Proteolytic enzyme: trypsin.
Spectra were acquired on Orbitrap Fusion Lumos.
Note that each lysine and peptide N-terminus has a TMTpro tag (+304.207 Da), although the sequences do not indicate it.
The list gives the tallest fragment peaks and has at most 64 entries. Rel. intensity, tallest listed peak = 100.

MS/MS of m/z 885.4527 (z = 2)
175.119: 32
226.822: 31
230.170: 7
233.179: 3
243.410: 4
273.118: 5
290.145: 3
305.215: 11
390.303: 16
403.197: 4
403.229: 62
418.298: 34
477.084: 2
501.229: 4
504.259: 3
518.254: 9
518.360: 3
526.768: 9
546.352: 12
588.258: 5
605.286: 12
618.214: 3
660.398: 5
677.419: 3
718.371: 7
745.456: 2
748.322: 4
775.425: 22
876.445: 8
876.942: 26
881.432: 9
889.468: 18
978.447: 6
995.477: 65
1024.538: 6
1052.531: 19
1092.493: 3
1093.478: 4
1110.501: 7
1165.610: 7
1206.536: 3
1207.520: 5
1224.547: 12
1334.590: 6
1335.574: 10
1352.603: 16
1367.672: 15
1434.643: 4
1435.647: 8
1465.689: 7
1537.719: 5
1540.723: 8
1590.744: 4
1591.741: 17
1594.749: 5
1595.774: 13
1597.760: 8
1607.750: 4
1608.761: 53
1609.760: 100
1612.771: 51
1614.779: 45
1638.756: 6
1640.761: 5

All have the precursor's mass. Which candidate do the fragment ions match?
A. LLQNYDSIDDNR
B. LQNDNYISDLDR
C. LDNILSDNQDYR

B
Totals of matched b and y ions: 4 for A, 20 for B and 4 for C.

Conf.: confident, 99%
Assigned peaks:
ion	m/z
y1	175.119
y2-NH3	273.118
y2	290.145
tag ion	305.215
a1	390.303
y3	403.229
b1	418.298
y4-NH3	501.229
y4	518.254
a2	518.360
b2	546.352
y5-NH3	588.258
y5	605.286
b3	660.398
y6	718.371
b4	775.425
precursor-H2O 2+	876.445
precursor-NH3 2+	876.942
y7	881.432
b5	889.468
y8-NH3	978.447
y8	995.477
a6	1024.538
b6	1052.531
y9-H2O	1092.493
y9-NH3	1093.478
y9	1110.501
b7	1165.610
y10-H2O	1206.536
y10-NH3	1207.520
y10	1224.547
y11-H2O	1334.590
y11-NH3	1335.574
y11	1352.603
b9	1367.672
b11	1595.774